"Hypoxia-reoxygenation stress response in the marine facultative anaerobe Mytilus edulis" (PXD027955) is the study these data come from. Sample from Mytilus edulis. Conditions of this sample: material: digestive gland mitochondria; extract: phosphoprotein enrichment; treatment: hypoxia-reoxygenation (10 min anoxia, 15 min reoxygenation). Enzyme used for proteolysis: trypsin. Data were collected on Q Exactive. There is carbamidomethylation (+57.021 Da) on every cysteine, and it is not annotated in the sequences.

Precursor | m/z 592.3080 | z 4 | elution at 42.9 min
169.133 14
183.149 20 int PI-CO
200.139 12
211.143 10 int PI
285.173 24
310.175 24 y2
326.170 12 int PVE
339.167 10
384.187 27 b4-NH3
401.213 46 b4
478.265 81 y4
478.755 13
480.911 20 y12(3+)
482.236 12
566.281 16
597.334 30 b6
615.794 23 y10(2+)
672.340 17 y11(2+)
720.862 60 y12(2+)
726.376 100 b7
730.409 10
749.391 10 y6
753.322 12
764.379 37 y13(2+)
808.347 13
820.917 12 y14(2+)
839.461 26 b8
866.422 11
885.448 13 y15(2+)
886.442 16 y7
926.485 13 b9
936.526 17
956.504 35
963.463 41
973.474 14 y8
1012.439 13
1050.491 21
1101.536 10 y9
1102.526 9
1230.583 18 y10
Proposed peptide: KGSQPVEISPIEQSHRDPAYK
Posterior probability: 99%
Calculated mass: 2365.2026 Da
Precursor mass error: +0.1 ppm
Intensity explained: 69%
Cleavages seen: 13 of 20
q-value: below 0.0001
Source protein: DNAI2 (MEDL_60548, A0A8S3V3F2)
Location: 226-246
Precursor neutral mass: 2365.203 Da
Order not fixed by the main ion series: K1-Q4, P5-V6, R16-D17, P18-A19, Y20-K21